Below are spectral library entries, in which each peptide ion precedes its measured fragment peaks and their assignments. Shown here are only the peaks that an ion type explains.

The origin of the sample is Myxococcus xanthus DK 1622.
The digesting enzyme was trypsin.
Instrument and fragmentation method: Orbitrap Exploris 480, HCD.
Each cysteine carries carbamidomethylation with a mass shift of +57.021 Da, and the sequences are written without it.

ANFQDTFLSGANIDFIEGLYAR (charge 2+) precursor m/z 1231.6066
276.136 <14> (int. FQ)
391.163 <16> (int. FQD)
409.220 <24> (y3)
579.327 <25> (y5)
677.301 <12> (b6)
708.369 <23> (y6)
807.336 <13> (b7-NH3)
821.455 <16> (y7)
824.356 <10> (b7)
919.434 <11> (b8-H2O)
968.527 <24> (y8)
1083.546 <23> (y9)
1196.645 <22> (y10)
1310.663 <33> (y11)
1381.708 <11> (y12)
1438.730 <61> (y13)
1525.762 <100> (y14)
1638.830 <54> (y15)
1785.904 <28> (y16)
1886.968 <17> (y17)
Confidence in the match: near certain

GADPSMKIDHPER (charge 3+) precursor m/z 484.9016
269.639 <5> (y4++)
300.121 <5> (int. DPS)
401.215 <26> (y3)
403.874 <100> (y10+++)
442.216 <23> (y11+++)
447.751 <5> (y7++)
513.264 <13> (y8++)
538.276 <29> (y4)
556.779 <30> (y9++)
605.306 <84> (y10++)
653.299 <12> (y5)
662.825 <13> (y11++)
766.389 <11> (y6)
894.480 <11> (y7)
Confidence in the match: near certain

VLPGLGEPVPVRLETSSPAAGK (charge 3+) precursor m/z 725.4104
268.166 <10> (int. LPG)
275.173 <3> (y3)
325.188 <2> (int. PGLG)
357.178 <2> (int. GLGE)
367.236 <2> (b4)
426.239 <3> (y5-NH3)
443.263 <4> (y5)
454.229 <17> (int. PGLGE)
480.320 <2> (b5)
654.695 <100> (y20+++)
656.866 <7> (y13++)
692.390 <3> (y21+++)
706.397 <2> (y14++)
718.381 <2> (y8)
754.926 <43> (y15++)
819.442 <5> (y16++)
847.958 <26> (y17++)
904.504 <8> (y18++)
933.012 <12> (y19++)
981.536 <28> (y20++)
1508.833 <1> (y15)
Confidence in the match: near certain